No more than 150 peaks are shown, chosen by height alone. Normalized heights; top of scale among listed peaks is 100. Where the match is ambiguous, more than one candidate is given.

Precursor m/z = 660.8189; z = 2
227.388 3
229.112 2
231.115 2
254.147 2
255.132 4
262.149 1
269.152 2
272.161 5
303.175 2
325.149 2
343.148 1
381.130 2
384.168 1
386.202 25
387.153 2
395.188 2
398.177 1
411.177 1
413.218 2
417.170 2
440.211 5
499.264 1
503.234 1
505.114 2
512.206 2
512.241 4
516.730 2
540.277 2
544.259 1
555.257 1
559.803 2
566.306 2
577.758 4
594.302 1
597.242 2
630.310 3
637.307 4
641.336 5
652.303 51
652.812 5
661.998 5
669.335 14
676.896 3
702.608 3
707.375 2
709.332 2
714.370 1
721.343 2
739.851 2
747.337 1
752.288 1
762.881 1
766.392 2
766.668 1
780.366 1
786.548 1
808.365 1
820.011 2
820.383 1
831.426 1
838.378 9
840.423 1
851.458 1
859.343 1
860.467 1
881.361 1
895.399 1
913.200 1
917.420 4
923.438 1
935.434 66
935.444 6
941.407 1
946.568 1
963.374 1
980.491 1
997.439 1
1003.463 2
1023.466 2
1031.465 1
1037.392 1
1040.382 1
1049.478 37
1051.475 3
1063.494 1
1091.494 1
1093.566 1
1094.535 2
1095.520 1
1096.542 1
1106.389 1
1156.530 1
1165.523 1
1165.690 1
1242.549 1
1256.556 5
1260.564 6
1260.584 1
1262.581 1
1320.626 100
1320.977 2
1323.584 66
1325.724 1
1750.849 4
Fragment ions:
555.257 → y5
652.303 → y6 +P
838.378 → y7 +W
935.434 → y8 +P
1049.478 → y9 +N
272.161 → b2 +AK[Lactyl]
386.202 → b3 +N
669.335 → b5 +PW
766.392 → b6 +P
1094.535 → b9 +NVD
820.383 → y7-18
411.177 → y7-17^2
917.420 → y8-18
1031.465 → y9-18
516.730 → y9-17^2
254.147 → b2-18
255.132 → b2-17
641.336 → a5
1320.626 → parent
594.302 → internal PWPNV
709.332 → internal PWPNVD
Assignment: AK[Lactyl]NPWPNVDAH
Probability correct: 0.90
PTMs: lactylation on K2
Calculated monoisotopic mass: 1319.6258 Da
Mass error: -2.0 ppm
Explained intensity: 61%
Bonds covered: 6 of 10
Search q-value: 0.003
Termini: one end was not made by the enzyme
Order not fixed by the main ion series: A1-K2, N7-D9, A10-H11

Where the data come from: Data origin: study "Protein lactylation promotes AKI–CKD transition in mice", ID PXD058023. Organism of origin: Mus musculus. Conditions of this sample: material: kidney. Proteins were proteolysed with trypsin. Acquisition instrument: timsTOF Pro. Fragment peaks have been charge-reduced to 1+ wherever their charge could be determined.